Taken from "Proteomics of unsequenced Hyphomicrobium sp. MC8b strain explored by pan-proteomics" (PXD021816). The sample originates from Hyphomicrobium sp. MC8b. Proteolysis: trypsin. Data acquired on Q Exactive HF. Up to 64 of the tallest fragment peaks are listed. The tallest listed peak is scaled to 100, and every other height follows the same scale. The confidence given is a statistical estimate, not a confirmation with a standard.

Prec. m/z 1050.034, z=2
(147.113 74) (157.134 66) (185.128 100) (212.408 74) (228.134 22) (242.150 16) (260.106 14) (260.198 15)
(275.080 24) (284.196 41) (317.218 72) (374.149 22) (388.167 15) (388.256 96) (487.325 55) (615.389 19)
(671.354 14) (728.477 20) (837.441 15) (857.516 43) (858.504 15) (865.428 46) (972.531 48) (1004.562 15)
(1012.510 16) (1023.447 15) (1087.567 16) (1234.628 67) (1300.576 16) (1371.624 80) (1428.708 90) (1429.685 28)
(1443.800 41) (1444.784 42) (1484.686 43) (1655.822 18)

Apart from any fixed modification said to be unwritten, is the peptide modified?
Yes. Reportable: carbamidomethylation on C4 and deamidation on N11.

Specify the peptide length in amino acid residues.
The peptide is 19 residues long.

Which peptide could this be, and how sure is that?
AIVC(cam)NIGHFDN(deam)EIQVAGLK
Confidence in the match: very high

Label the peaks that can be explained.
147.113: y1, 157.134: a2, 185.128: b2, 228.134: internal NI, 242.150: internal IQ, 260.106: internal VC(cam), 260.198: y2, 275.080: internal C(cam)N, 284.196: b3, 317.218: y3, 374.149: internal VC(cam)N, 388.167: internal C(cam)NI, 388.256: y4, 487.325: y5, 615.389: y6, 671.354: b6, 728.477: y7, 837.441: a8, 857.516: y8, 865.428: b8, 972.531: y9, 1012.510: b9, 1087.567: y10, 1234.628: y11, 1371.624: b12, 1428.708: y13, 1484.686: b13, 1655.822: y15

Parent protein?
Adenosylhomocysteinase (ahcY, A0A1I7MV39, Hyphomicrobium facile), residues 333 to 351 (other genes whose proteins hold it: 1).